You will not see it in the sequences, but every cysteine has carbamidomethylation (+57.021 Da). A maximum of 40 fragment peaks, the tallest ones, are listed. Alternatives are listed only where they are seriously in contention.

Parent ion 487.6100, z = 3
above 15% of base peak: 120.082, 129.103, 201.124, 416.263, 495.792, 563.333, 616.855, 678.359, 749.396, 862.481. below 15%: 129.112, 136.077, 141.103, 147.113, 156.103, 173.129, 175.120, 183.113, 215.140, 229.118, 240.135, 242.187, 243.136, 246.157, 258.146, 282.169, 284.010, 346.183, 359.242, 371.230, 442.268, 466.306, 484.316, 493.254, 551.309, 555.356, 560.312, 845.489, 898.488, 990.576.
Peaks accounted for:
175.120 y1
246.157 y2
359.242 y3
416.263 y4
563.333 y5
282.169 y5++
678.359 y6
749.396 y7
862.481 y8
990.576 y9
495.792 y9++
616.855 y11++
215.140 int. EL-CO
242.187 int. LK
243.136 int. EL
371.230 int. ELK
484.316 int. ELKL
120.082 imm(F)
Peptide: (carb)-KGELKLADFGLAR (90%)
Formula: C65H109N19O19 | Calculated monoisotopic mass: 1459.8147 Da | Mass error: -4.5 ppm | Source protein: Cyclin-dependent kinase 17 (CDK17, Q00537) | Position in protein: 324-336 | Precursor neutral mass: 1459.808 Da

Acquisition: Species sampled: Homo sapiens. For these spectra the fragmentation method was HCD.